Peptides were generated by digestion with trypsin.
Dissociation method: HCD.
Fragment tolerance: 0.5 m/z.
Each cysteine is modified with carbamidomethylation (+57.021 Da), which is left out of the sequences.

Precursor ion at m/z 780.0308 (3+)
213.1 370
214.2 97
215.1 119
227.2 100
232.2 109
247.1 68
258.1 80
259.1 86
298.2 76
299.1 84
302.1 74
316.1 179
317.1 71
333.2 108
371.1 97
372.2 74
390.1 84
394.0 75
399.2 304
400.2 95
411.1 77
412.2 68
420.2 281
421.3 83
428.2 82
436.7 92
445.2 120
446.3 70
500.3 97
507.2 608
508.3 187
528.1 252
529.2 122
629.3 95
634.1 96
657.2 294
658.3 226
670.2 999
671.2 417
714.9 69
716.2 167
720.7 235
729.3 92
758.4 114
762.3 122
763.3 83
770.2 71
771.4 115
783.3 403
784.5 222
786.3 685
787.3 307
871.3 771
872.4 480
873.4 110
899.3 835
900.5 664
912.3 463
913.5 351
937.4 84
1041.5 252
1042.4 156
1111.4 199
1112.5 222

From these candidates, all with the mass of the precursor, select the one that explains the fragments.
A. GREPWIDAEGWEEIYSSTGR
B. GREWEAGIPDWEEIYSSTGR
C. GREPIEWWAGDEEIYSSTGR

B
Matches among the b and y ions: 12 for A, 17 for B and 10 for C.

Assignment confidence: 99%
Fragment annotation: 215.1 is y2-NH3+ | 232.2 is y2+ | 316.1 is y3-NH3+ | 333.2 is y3+ | 420.2 is y4+ | 421.3 is y4+ M+1 | 507.2 is y5+ | 508.3 is y5+ M+1 | 670.2 is y6+ | 671.2 is y6+ M+1 | 720.7 is y12++ | 729.3 is b6+ | 783.3 is y7+ | 784.5 is y7+ M+1 | 786.3 is b7+ | 787.3 is b7+ M+1 | 871.3 is a8+ | 899.3 is b8+ | 912.3 is y8+ | 1041.5 is y9+ | 1042.4 is y9+ M+1 | 1111.4 is b10+